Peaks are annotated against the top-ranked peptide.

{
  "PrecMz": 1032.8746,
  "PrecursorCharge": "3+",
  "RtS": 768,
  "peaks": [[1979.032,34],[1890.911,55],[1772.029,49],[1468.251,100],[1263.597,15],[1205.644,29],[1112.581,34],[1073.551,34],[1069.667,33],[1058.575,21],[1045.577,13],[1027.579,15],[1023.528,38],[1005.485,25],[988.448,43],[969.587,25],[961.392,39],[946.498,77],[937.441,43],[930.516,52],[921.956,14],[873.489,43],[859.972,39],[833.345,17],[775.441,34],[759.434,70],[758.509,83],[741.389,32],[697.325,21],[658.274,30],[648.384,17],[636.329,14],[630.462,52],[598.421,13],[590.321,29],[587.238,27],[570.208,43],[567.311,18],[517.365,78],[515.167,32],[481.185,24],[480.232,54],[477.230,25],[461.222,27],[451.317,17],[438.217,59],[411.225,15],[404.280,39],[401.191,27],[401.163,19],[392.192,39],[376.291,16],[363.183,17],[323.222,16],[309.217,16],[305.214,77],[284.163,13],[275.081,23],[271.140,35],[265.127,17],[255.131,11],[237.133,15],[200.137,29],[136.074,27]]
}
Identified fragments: 305.214 tag ion, 376.291 a1, 404.280 b1, 517.365 b2, 630.462 b3, 648.384 y6, 758.509 b4, 873.489 y8, 930.516 y9, 937.441 y17-NH3++, 946.498 b14++, 1058.575 y10, 1069.667 b7, 1112.581 b17++, 1205.644 y11, 1890.911 y17
Match: [TMTpro]-VILQPDVHPGNC[Carbamidomethyl]WAFQGPQGFAVVR
Match confidence: probable, 90%
PTMs: a TMTpro tag on the N-terminus and carbamidomethylation on C12; Elemental formula: C136[13C]7H215N37[15N]2O36S; Precursor error: -2.2 ppm; Cleavages seen: 11 of 24; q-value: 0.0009; Protein match: SUN domain-containing protein 2 (SUN2, Q9UH99); Neutral mass: 3095.602 Da

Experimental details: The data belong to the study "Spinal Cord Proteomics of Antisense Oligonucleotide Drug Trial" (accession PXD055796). Organism(s): Homo sapiens. Sample conditions: run type: fraction series; material: spinal cord tissue; extract: high-pH reversed-phase peptide fraction; fraction: 23. The digesting enzyme was trypsin. Instrument and fragmentation method: Orbitrap Astral, HCD.